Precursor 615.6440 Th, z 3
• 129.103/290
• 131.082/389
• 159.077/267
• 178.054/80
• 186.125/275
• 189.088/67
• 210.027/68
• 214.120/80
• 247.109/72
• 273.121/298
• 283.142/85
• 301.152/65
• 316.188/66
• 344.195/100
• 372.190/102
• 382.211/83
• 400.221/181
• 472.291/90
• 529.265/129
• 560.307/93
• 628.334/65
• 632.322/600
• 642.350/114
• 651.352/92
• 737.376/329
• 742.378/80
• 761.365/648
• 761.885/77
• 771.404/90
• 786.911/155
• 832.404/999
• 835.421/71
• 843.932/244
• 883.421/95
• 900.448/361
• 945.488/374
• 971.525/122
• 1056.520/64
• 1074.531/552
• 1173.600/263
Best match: SANVGDKVEIAEC[Carbamidomethyl]RPIS, 99%
PTMs: carbamidomethylation on C13
Formula: C76H129N23O28S
Mass error: +0.2 ppm
Matched intensity: 84%
Backbone bonds with an ion: 12 of 16
Source protein: Small ribosomal subunit protein uS17 (rpsQ, Q1Q148)
Position in protein: 58-74
Species: Kuenenia stuttgartiensis
Neutral mass: 1843.910 Da
Peptide ends: one end was not made by the enzyme
Peak labels:
• 129.103/290 (unassigned)
• 131.082/389 (a2)
• 159.077/267 (b2)
• 178.054/80 (unassigned)
• 186.125/275 (internal-NV-CO)
• 189.088/67 (unassigned)
• 210.027/68 (unassigned)
• 214.120/80 (internal-NV)
• 247.109/72 (unassigned)
• 273.121/298 (b3)
• 283.142/85 (unassigned)
• 301.152/65 (internal-GDK)
• 316.188/66 (y3)
• 344.195/100 (a4)
• 372.190/102 (b4)
• 382.211/83 (unassigned)
• 400.221/181 (internal-VGDK)
• 472.291/90 (y4)
• 529.265/129 (unassigned)
• 560.307/93 (unassigned)
• 628.334/65 (unassigned)
• 632.322/600 (y5)
• 642.350/114 (y11-H2O 2+)
• 651.352/92 (y11 2+)
• 737.376/329 (y13 2+)
• 742.378/80 (unassigned)
• 761.365/648 (y6)
• 761.885/77 (unassigned)
• 771.404/90 (b8)
• 786.911/155 (y14 2+)
• 832.404/999 (y7)
• 835.421/71 (y15-NH3 2+)
• 843.932/244 (y15 2+)
• 883.421/95 (b9-NH3)
• 900.448/361 (b9)
• 945.488/374 (y8)
• 971.525/122 (unassigned)
• 1056.520/64 (y9-H2O)
• 1074.531/552 (y9)
• 1173.600/263 (y10)

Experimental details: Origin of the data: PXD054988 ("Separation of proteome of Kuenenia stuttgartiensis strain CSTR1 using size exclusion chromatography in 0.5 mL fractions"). The material is from Candidatus Kuenenia stuttgartensis. Sample details: run type: fraction series; strain: CSTR1; material: cell extract; extract: size exclusion fraction F3 (0.5 mL); fraction: F3. Digestion protease: trypsin. Fragmentation: HCD; instrument: Orbitrap Fusion.